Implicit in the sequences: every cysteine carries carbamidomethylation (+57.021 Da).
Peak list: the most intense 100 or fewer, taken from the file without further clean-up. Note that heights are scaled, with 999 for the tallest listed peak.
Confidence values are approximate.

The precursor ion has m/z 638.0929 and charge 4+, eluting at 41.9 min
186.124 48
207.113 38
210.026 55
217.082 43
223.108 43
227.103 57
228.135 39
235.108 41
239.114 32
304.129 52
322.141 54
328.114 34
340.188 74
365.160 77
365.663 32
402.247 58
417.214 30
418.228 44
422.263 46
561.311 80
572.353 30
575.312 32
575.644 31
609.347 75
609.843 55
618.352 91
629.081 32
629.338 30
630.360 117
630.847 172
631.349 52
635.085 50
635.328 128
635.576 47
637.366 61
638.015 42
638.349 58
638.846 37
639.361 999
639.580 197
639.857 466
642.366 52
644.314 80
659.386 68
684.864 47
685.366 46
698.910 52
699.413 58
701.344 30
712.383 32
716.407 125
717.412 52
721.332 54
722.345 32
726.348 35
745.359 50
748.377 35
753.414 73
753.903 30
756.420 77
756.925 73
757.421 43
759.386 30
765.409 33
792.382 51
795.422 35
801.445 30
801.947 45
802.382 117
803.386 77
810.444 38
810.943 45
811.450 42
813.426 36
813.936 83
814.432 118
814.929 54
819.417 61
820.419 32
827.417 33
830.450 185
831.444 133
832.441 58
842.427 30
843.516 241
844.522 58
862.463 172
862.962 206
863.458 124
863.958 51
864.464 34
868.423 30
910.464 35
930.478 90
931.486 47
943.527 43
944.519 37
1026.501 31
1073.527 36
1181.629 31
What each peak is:
m/z 228.14: internal-AVG
m/z 340.19: internal-PEL
m/z 402.25: y4
m/z 418.23: b3
m/z 572.35: y6
m/z 635.33: b11 2+
m/z 642.37: y7-NH3
m/z 644.31: b5
m/z 659.39: y7
m/z 684.86: b12 2+
m/z 685.37: b12 2+ 13C
m/z 716.41: y8
m/z 717.41: y8 13C
m/z 745.36: b6
m/z 753.41: y15-NH3 2+
m/z 795.42: b14-NH3 2+
m/z 801.45: y23 3+
m/z 801.95: y16-NH3 2+
m/z 802.38: b7
m/z 803.39: b7 13C
m/z 810.44: y16 2+
m/z 810.94: y16 2+ 13C
m/z 811.45: y16 2+ 13C2
m/z 813.43: y9-NH3
m/z 830.45: y9
m/z 930.48: b8
m/z 931.49: b8 13C
m/z 943.53: y10
m/z 944.52: y19-H2O 2+
m/z 1181.63: y12
Leading candidate: FRNPETGKPELVHTLNGSGLAVGR (0.99)
Molecular formula: C111H181N35O34
Precursor error: -3.3 ppm
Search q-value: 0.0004
Precursor neutral mass: 2548.342 Da
Order not fixed by the main ion series: R2-N3, P4-E5, P9-L11, H13-T14, G19-L20, A21-R24

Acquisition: Peptides were produced with trypsin as the protease. Mass spectrometer Q Exactive HF, fragmentation HCD.